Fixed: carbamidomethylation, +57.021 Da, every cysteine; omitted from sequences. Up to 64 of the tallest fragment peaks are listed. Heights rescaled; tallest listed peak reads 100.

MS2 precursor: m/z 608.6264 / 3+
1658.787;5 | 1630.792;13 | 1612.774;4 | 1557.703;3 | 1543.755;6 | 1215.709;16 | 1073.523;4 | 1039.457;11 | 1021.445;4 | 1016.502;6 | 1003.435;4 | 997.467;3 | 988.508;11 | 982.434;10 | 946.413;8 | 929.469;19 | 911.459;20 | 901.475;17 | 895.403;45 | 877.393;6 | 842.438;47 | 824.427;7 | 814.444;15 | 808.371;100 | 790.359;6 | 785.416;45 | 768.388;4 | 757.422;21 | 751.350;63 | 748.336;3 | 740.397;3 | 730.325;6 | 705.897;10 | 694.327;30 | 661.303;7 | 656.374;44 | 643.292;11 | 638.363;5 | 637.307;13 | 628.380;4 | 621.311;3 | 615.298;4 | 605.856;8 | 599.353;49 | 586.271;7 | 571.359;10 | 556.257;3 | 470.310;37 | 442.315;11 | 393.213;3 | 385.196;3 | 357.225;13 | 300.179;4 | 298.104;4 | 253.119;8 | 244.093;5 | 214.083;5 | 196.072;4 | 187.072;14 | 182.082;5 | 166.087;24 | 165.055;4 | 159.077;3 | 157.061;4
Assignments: {"internal EG-CO": 159.077, "y1": 166.087, "internal EG": 187.072, "internal GEG": 244.093, "y2": 253.119, "b5^2+": 300.179, "b3": 357.225, "b7^2+": 393.213, "a4": 442.315, "b4": 470.310, "a5": 571.359, "b5": 599.353, "a6": 628.380, "y7": 637.307, "b6-H2O": 638.363, "b6": 656.374, "y8": 694.327, "y9": 751.350, "a7": 757.422, "b7-NH3": 768.388, "b7": 785.416, "y10-H2O": 790.359, "y10": 808.371, "a8": 814.444, "b8-H2O": 824.427, "b8": 842.438, "y11-H2O": 877.393, "y11": 895.403, "a9": 901.475, "b9-H2O": 911.459, "b9": 929.469, "y12": 982.434, "a10": 988.508, "b10": 1016.502, "y13-H2O": 1021.445, "y13": 1039.457, "b11": 1073.523, "a19": 1630.792, "b19": 1658.787}
ID: RSLLEGEGSSGGGGRGGGSF (confidence 99%)
Modifications: none
Chemical formula: C73H118N26O29
Theoretical neutral mass: 1822.8558 Da
Mass error: +0.9 ppm
Share of listed intensity explained: 84%
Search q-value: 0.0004
Protein: Keratin, type I cytoskeletal 10 (KRT10, P13645)
Organism: Homo sapiens
Measured neutral mass: 1822.857 Da

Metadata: Biological source: Caenorhabditis elegans. Sample conditions: strain: syp-4::ha(ie29); gfp::cosa-1(meIs8); genotype: HA-tagged SYP-4, GFP-tagged COSA-1; material: meiotic nuclei from germline; time: young adult (48 hours after L1); medium: peptone-enriched nematode growth medium with E. coli OP50; treatment: bait: anti-HA antibody (SYP-4::HA); extract: anti-HA immunoprecipitation, in-gel digestion. Peptides were generated by digestion with chymotrypsin.